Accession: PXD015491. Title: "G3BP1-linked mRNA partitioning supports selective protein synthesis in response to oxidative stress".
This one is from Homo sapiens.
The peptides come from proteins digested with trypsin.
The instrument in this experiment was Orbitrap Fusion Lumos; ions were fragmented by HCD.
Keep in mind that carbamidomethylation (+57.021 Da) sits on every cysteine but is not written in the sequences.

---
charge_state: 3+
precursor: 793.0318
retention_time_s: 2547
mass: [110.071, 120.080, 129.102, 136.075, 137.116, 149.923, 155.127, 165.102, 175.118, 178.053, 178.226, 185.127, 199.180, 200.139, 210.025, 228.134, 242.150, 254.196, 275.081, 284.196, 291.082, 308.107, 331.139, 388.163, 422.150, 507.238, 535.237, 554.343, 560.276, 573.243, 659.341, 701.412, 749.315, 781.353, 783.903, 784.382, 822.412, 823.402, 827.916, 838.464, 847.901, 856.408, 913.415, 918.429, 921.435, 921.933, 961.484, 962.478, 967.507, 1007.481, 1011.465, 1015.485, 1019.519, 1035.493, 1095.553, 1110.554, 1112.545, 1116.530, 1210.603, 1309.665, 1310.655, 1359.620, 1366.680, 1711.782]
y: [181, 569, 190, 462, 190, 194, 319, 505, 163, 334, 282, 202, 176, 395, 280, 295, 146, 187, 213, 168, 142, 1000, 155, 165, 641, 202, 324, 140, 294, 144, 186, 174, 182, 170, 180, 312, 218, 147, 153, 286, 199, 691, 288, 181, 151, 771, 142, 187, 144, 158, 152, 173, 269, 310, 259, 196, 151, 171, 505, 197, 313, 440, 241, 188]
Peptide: FCNIMGSSNGVDQEHFSNVVK[Label:13C(6)15N(2)], very strong
Mass error: +0.7 ppm | Intensity explained: 54% | Taxon: Homo sapiens | Precursor neutral mass: 2376.074 Da | Order not fixed by the main ion series: F1-C2, G6-S7, S8-N9, S17-V19
Matched peaks:
308.107 → b2
921.933 → y17²⁺
856.408 → y16²⁺
422.150 → b3
120.080 → F immonium
1210.603 → y10
200.139 → internal NI-CO
535.237 → b4
155.127 → y1
784.382 → y14²⁺
1035.493 → y19²⁺
228.134 → internal NI
913.415 → y17-NH3²⁺
838.464 → y7
1095.553 → y9
1366.680 → y12
275.081 → internal CN
507.238 → a4
847.901 → y16-NH3²⁺
1309.665 → y11
137.116 → y1-H2O
254.196 → y2
110.071 → H immonium
701.412 → y6
388.163 → internal CNI
967.507 → y8
554.343 → y5